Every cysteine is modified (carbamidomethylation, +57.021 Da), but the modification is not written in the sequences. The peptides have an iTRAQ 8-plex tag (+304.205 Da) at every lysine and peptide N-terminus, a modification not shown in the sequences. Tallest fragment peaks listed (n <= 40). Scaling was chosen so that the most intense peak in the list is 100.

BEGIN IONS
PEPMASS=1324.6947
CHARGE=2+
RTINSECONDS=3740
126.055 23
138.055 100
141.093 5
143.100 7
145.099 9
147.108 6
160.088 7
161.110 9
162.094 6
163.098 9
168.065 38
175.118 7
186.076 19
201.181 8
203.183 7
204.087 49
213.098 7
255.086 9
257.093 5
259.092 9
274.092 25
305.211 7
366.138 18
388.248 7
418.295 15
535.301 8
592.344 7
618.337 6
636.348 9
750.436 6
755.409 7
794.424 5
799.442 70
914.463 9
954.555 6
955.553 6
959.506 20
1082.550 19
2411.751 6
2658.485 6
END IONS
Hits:
1) TETITGFQVDAVPAN[Deamidated]GQTPIQR | very likely
Modified residues: deamidation on N15
Molecular formula: C108[13C]7H186N31[15N]O39
Monoisotopic mass: 2647.3760 Da
Intensity explained: 23%
Source protein: Fibronectin (FN1, P02751)
Residues: 1929-1950
Species: Homo sapiens
Order not fixed by the main ion series: T1-E2, I4-V12, P13-A14, G16-Q21
Ions assigned: {"y1+ +R": 175.118, "y7+": 799.442, "y8+ +N[Deamidated]": 914.463, "y10+ +PA": 1082.550, "b2+ +TE": 535.301, "b3+ +T": 636.348, "b3-H2O+": 618.337, "intact tag": 305.211}

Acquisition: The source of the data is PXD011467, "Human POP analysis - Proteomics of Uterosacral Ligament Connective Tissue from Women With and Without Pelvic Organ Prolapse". Biological source: Homo sapiens. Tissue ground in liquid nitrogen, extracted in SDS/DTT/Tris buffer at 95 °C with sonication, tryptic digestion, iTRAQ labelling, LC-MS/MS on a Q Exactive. Sample conditions: material: uterosacral ligament connective tissue. Peptides were produced with trypsin as the protease. The mass spectrometer used for acquisition was Q Exactive.